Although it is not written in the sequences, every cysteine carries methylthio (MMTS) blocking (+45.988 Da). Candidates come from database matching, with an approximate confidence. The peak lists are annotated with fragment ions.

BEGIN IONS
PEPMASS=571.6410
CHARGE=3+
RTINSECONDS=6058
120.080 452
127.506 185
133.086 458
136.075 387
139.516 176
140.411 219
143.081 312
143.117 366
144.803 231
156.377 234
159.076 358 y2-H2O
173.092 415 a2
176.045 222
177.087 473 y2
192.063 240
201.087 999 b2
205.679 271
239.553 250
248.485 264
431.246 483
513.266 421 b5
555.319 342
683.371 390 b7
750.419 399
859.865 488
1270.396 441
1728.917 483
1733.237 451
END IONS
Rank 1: AEAQIAVEVAEALVAAAS
Confidence: low, 60%
Other contenders: none
Precursor neutral mass: 1711.901 Da

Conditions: This sample is of Diaphorina citri origin. Proteolysis was carried out with trypsin. For these measurements the instrument was Q Exactive.